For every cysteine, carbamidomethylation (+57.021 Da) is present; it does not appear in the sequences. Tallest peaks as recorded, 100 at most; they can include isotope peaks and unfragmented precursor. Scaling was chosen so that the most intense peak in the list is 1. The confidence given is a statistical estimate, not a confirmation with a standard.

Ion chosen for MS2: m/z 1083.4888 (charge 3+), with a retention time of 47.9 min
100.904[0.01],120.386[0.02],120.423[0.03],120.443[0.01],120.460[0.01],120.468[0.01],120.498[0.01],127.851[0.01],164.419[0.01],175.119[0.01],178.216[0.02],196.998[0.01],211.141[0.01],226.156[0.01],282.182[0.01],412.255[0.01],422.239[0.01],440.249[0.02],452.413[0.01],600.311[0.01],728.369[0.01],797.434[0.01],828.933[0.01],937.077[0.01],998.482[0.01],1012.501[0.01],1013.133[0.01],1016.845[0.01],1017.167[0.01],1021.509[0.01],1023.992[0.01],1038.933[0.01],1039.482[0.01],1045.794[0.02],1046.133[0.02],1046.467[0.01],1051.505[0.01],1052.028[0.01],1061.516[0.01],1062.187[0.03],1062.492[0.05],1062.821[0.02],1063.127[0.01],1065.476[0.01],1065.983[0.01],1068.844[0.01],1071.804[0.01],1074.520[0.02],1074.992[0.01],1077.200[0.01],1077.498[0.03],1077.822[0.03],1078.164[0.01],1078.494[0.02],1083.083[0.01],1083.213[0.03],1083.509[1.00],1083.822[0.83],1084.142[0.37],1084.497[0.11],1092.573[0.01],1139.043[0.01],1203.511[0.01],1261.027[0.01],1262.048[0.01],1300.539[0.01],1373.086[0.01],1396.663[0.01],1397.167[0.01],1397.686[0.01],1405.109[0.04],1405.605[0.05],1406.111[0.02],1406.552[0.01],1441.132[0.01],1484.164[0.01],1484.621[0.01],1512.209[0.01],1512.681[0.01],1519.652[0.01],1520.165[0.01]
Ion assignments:
* 1405.605 = y25++ isotope
* 1405.109 = y25++
* 1077.822 = precursor-H2O+++ isotope
* 1077.498 = precursor-H2O+++
* 1045.794 = y29+++
* 1406.111 = y25++ 2nd isotope
* 1046.133 = y29+++ isotope
* 440.249 = b5
* 1078.494 = precursor-H2O+++ 3rd isotope
* 1078.164 = precursor-H2O+++ 2nd isotope
* 1519.652 = y28++
* 1046.467 = y29+++ 2nd isotope
* 422.239 = b5-H2O
* 1520.165 = y28++ isotope
* 728.369 = y7
* 1038.933 = y19++
* 600.311 = y5
* 1261.027 = b23++
* 1139.043 = b21++
* 1484.164 = y27++
* 1023.992 = b19++
* 1203.511 = b22++
* 175.119 = y1
* 828.933 = b15++
* 282.182 = b3
* 211.141 = b2
* 797.434 = b8
* 412.255 = a5
Interpretation: LPASAPLFM[+15.9949]LDLYHAM[+15.9949]AGDDDEDGAPAEQR (90%)
Modifications: oxidation on M9 and oxidation on M16
Monoisotopic mass: 3247.4438 Da
Bonds covered: 13 of 29
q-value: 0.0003
Order not fixed by the main ion series: S4-A5, P6-F8, M9-D11, L12-A15, M16-D19, G24-A25, P26-Q29

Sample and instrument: Sample details: run type: standard; material: synthetic tryptic peptide pool. Fragmentation: HCD; instrument: Orbitrap Fusion ETD. No biological sample was used; the peptides were synthesised.